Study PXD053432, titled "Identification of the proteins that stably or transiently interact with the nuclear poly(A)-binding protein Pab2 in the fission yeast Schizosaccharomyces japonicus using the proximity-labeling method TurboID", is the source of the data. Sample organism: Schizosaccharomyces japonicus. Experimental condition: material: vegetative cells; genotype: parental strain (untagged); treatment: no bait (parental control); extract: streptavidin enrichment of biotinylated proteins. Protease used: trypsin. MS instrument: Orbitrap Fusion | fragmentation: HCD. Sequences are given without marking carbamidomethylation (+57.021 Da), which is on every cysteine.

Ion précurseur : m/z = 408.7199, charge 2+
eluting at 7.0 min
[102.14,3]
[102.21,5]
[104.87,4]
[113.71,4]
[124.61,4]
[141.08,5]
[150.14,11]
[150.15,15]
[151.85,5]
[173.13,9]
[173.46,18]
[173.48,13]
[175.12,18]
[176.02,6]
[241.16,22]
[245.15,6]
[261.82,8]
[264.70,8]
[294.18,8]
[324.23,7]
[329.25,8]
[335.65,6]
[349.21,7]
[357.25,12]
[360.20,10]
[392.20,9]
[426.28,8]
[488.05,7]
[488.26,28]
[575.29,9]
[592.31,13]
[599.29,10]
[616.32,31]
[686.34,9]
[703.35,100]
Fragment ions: a2 173.13; y1 175.12; y3 360.20; y4 488.26; y5-17 599.29; y5 616.32; y6 703.35
Likeliest peptide: ISQQGQR
Confidence: almost certain, 99%
Close rivals: n/a
Mods: none; Molecular formula: C32H57N13O12; Calculated monoisotopic mass: 815.4250 Da; Share of listed intensity explained: 46%; Observed mass: 815.425 Da; Residues the ladder does not order: G5-Q6